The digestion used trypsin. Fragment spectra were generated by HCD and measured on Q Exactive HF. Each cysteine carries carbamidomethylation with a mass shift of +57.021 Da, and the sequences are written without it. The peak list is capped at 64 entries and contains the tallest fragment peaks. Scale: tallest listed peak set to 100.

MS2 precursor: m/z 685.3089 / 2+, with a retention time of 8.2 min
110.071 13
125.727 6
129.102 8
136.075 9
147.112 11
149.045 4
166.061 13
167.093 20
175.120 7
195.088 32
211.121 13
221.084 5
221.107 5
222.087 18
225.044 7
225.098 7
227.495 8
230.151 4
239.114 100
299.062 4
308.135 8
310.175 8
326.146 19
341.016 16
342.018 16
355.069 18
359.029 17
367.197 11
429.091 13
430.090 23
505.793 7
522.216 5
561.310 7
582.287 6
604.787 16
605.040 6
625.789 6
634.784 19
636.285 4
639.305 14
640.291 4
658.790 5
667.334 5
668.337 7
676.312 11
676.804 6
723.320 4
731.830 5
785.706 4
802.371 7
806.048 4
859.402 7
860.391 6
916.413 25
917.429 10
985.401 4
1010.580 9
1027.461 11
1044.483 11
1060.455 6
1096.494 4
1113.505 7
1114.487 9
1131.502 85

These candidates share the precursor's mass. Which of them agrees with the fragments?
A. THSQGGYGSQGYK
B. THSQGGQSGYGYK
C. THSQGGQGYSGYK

A

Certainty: 99%
Peaks accounted for: 110.07 is Imm-H, 129.10 is y1-H2O, 136.08 is Imm-Y, 147.11 is y1, 211.12 is a2, 225.10 is int HS, 239.11 is b2, 308.14 is b3-H2O, 310.18 is y2, 326.15 is b3, 367.20 is y3, 522.22 is b11-NH3^2, 582.29 is y5, 634.78 is y12^2, 639.31 is y6, 676.31 is precursor-H2O^2, 676.80 is precursor-NH3^2, 802.37 is y7, 859.40 is y8, 916.41 is y9, 985.40 is b10-H2O, 1044.48 is y10, 1060.46 is b11, 1113.51 is y11-H2O, 1114.49 is y11-NH3, 1131.50 is y11